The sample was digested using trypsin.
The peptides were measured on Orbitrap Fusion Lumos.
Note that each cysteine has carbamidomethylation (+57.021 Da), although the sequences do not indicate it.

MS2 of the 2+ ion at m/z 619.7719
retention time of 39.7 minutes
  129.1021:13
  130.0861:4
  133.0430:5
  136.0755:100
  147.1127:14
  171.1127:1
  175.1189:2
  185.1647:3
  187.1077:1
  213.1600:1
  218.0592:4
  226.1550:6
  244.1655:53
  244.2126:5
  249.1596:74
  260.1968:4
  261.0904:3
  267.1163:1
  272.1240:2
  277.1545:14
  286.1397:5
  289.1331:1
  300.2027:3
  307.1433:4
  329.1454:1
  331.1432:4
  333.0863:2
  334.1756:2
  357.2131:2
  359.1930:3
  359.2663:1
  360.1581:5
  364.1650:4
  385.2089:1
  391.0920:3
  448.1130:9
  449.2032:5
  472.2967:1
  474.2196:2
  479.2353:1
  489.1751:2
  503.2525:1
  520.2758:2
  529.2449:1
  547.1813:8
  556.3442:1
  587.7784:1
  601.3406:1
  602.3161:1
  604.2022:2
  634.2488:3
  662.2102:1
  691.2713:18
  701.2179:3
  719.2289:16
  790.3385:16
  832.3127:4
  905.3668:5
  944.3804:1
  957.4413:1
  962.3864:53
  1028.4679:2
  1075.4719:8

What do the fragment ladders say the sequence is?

Converting the precursor at m/z 619.7719 (2+) to neutral mass gives 1237.529 Da.

y-ion ladder, read starting at the C-terminus, from H2O plus a proton (19.018):
y1 147.1127: +128.0949 = K
y2 244.1655: +97.0528 = P
y3 359.1930: +115.0275 = D
y4 474.2196: +115.0266 = D
y5 634.2488: +160.0292 = C(+57.02)
y6 691.2713: +57.0225 = G
y7 790.3385: +99.0672 = V
y8 905.3668: +115.0283 = D
y9 962.3864: +57.0196 = G
y10 1075.4719: +113.0855 = L/I
Delta (MH+ - last y): 163.06 = Y

b series, read from the N-terminus, beginning at a proton (1.007):
b2 277.1545: +276.1472 = tentatively L/I + Y, order unknown
b3 334.1756: +57.0211 = G
b4 449.2032: +115.0276 = D

The peptide in the match is YLGDVGCDDPK, at 1237.529 Da by calculation. The mass differences alone cannot distinguish L from I.

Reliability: secure
Peak labels:
147.11  y1
244.17  y2
359.19  y3
474.22  y4
634.25  y5
691.27  y6
790.34  y7
905.37  y8
962.39  y9
1075.47  y10
277.15  b2
334.18  b3
449.20  b4
129.10  y1-H2O
130.09  y1-NH3
226.16  y2-H2O
944.38  y9-H2O
249.16  a2
171.11  int LG
218.06  int GC
272.12  int GDV
286.14  int LGD
329.15  int GDVG
333.09  int GCD
385.21  int LGDV
391.09  int CDD
448.11  int GCDD
133.04  imm(C(cam))
136.08  imm(Y)